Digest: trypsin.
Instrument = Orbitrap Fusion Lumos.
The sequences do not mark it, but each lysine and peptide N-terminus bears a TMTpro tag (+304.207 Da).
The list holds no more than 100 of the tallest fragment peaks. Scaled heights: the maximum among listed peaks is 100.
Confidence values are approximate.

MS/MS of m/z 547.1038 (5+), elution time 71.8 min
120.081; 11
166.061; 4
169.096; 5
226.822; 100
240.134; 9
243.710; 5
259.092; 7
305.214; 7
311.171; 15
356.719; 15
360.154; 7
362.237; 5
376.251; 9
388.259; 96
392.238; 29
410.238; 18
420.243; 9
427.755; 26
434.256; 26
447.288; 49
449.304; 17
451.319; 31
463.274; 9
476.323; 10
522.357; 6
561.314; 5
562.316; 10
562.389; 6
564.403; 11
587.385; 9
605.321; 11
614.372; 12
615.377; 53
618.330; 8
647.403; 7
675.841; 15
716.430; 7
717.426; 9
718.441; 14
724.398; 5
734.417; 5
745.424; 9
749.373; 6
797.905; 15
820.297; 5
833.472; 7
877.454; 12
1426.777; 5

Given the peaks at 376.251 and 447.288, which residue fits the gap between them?
Difference 71.037, in line with alanine (A) (residue mass 71.037).

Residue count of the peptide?
Peptide length = 21 residues.

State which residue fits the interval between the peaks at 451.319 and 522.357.
The separation is 71.038, consistent with alanine (A) at residue mass 71.037.

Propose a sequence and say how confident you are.
  AAPAPAAAVIPFDTDEDPRAK - 99%

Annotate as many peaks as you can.
120.081 is imm F, 169.096 is AP internal, 226.822 is y3³⁺, 240.134 is APA internal, 305.214 is intact tag, 311.171 is APAA internal, 360.154 is PFD internal, 376.251 is b1, 388.259 is y4²⁺, 410.238 is PAAAV internal, 447.288 is b2, 451.319 is y1, 522.357 is y2, 587.385 is a4, 615.377 is b4, 618.330 is y8²⁺, 675.841 is y9²⁺, 749.373 is y10²⁺, 797.905 is y11²⁺

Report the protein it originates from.
Chemotaxis protein (Bd0663, Q6MQ24), residues 522 to 542.

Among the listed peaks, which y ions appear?
y1, y2, y3, y4, y8, y9, y10 and y11.

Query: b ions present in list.
b1, b2 and b4.